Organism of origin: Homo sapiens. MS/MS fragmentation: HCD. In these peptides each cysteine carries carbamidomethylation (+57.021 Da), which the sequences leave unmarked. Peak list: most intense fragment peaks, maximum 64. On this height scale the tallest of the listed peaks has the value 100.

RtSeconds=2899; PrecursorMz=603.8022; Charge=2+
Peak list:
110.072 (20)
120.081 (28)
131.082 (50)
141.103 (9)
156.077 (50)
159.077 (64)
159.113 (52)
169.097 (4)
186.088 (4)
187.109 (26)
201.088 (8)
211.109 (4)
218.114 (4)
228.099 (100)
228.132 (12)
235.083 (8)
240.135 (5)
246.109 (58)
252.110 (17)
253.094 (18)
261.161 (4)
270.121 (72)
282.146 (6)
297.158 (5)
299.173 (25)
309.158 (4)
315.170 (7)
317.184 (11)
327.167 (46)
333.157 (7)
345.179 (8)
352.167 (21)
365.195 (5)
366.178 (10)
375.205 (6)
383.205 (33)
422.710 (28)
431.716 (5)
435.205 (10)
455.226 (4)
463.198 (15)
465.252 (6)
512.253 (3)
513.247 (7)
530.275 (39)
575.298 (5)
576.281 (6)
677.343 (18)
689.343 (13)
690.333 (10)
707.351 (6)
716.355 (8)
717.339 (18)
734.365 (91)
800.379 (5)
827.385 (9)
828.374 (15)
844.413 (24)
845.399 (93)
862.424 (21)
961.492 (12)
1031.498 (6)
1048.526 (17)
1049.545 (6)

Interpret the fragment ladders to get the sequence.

Precursor neutral mass is 1205.590 Da (m/z 603.8022, charge state 2+).

For the y series, read from the C-terminus and start from water plus a proton (19.018):
y1 156.077: +137.059 = H
y2 270.121: +114.044 = N
y3 383.205: +113.084 = L/I
y4 530.275: +147.070 = F
y5 677.343: +147.068 = F
y6 734.365: +57.022 = G
y7 862.424: +128.059 = Q
y8 961.492: +99.068 = V
y9 1048.526: +87.034 = S
Beyond the last y ion, up to the whole peptide (MH+): 158.07 = tentatively A + S, or G + T, order unknown

b ladder as read from the N-terminus, with a proton (1.007) as the base:
b2 159.077: +158.070 = tentatively A + S, or G + T, order unknown
b3 246.109: +87.032 = S
b4 345.179: +99.070 = V

That gives {158.070}SVQGFFLNH; these steps do not settle the rest. L stands for leucine or isoleucine, which have the same mass.

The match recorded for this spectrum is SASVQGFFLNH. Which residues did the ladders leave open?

Gap 158.070 -> SA (158.069)
Total: 1205.583 Da calculated, 1205.590 Da from the precursor.

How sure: 99%
Peaks accounted for: imm H (110.072), imm F (120.081), a2 (131.082), y1 (156.077), b2 (159.077), internal-SV-CO (159.113), internal-SV-H2O (169.097), internal-QG (186.088), internal-SV (187.109), a3 (218.114), b3-H2O (228.099), b3 (246.109), y2-H2O (252.110), y2-NH3 (253.094), internal-FL (261.161), y2 (270.121), internal-SVQ-H2O (297.158), internal-SVQ (315.170), a4 (317.184), b4-H2O (327.167), internal-QGF (333.157), b4 (345.179), internal-GFF (352.167), y3-H2O (365.195), y3-NH3 (366.178), internal-FLN (375.205), y3 (383.205), y7++ (431.716), b5-H2O (455.226), internal-GFFL (465.252), b6-H2O (512.253), y4-NH3 (513.247), y4 (530.275), y5 (677.343), y6-NH3 (717.339), y6 (734.365), y7-NH3 (845.399), y7 (862.424), y8 (961.492), y9-NH3 (1031.498), y9 (1048.526)